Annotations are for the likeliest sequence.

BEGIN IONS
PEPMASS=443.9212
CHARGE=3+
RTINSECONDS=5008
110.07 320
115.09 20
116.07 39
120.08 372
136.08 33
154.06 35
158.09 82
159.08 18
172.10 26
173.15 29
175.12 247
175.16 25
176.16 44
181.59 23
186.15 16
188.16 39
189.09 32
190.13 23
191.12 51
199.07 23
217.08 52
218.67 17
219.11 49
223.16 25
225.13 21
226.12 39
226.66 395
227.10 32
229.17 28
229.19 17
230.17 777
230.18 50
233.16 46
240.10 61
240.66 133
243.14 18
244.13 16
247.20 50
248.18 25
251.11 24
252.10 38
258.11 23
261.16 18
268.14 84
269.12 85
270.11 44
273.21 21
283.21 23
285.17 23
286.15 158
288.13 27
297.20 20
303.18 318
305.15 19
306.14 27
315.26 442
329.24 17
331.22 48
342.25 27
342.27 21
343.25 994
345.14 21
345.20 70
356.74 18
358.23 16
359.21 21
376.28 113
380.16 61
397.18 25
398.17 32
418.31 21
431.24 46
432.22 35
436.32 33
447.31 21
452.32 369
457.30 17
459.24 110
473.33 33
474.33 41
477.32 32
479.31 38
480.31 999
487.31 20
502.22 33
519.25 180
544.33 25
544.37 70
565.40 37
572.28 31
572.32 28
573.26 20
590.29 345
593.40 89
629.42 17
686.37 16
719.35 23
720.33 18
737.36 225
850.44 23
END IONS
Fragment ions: {"480.31": "b(2)", "343.25": "b(1)", "230.17": "cleaved tag", "315.26": "a(1)", "120.08": "F immonium", "452.32": "a(2)", "590.29": "y(5)", "110.07": "H immonium", "303.18": "y(2)", "175.12": "y(1)", "737.36": "y(6)", "519.25": "y(4)", "286.15": "y(2)-NH3", "240.66": "b(2)++", "593.40": "b(3)", "158.09": "y(1)-NH3", "240.10": "int EQ-H2O", "217.08": "int SE", "191.12": "int FA-CO", "219.11": "int FA", "233.16": "int LF-CO", "565.40": "a(3)", "432.22": "y(3)", "502.22": "y(4)-NH3", "189.09": "int SE-CO", "572.28": "y(5)-H2O", "306.14": "int FAS", "288.13": "int FAS-H2O", "719.35": "y(6)-H2O", "199.07": "int SE-H2O", "258.11": "int EQ", "285.17": "y(2)-H2O", "850.44": "y(7)", "345.14": "int SEQ", "297.20": "b(3)++", "573.26": "y(5)-NH3", "720.33": "y(6)-NH3", "261.16": "int LF", "159.08": "int AS"}
Proposed sequence: [+229.1629]-LHLFASEQR
P(correct): 0.99
Mods: a TMT 6/10/11-plex tag on the N-terminus | Elemental formula: C57[13C]4H97N16[15N]O16 | Mass error: +1.0 ppm | Intensity explained: 73% | Residues the ladder does not order: none

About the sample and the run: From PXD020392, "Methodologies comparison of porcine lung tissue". The sample originates from Sus scrofa domesticus. Conditions of this sample: material: lung tissue; tmt mix: control and hydrogen sulfide inhalation lung samples; fraction: fraction 4. Proteolysis was carried out with trypsin. Instrument: Orbitrap Fusion Lumos, HCD.